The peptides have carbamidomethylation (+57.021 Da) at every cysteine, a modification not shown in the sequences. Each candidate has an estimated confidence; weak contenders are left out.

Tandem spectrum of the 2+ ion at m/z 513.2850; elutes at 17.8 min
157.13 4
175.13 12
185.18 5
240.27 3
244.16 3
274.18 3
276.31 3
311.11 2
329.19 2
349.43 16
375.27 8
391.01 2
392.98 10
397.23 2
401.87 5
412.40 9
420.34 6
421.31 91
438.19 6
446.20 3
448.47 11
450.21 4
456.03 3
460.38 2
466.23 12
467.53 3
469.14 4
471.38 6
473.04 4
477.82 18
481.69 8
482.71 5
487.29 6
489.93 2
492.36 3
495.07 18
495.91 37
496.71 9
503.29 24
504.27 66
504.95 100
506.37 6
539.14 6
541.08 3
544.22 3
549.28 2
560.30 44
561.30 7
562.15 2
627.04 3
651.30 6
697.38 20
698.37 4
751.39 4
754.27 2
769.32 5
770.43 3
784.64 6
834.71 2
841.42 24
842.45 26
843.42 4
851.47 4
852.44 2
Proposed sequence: AIGSHGQTVR (0.99)
Mods: none
Chemical formula: C42H72N16O14
Error: +13.7 ppm
Explained intensity: 53%
Bond coverage: 9 of 9
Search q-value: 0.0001
Neutral mass: 1024.555 Da
Matched peaks: 175.13: y1 | 274.18: y2 | 375.27: y3 | 503.29: y4 | 560.30: y5 | 697.38: y6 | 349.43: y6++ | 392.98: y7++ | 841.42: y8 | 421.31: y8++ | 477.82: y9++ | 185.18: b2 | 329.19: b4 | 466.23: b5 | 651.30: b7 | 851.47: b9 | 412.40: y8-H2O++ | 311.11: b4-H2O | 504.27: precursor-H2O++ | 561.30: y5 isotope | 698.37: y6 isotope | 852.44: b9 isotope

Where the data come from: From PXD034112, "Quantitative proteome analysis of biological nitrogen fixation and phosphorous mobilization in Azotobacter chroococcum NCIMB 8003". Label-free quantitative proteomics of the free-living diazotroph Azotobacter chroococcum grown under nitrogen-fixing (diazotrophic) and/or phosphorus-mobilizing conditions. Cells were sampled at matched growth and consumption rates to compare proteome changes between conditions. The dataset was later reanalysed to test how statistical methods affect functional enrichment. Sample details: organism: Azotobacter chroococcum; strain: NCIMB 8003; material: cells. Proteins were proteolysed with trypsin. Setup: Orbitrap Fusion, CID. Fragment tolerance: 0.5 m/z.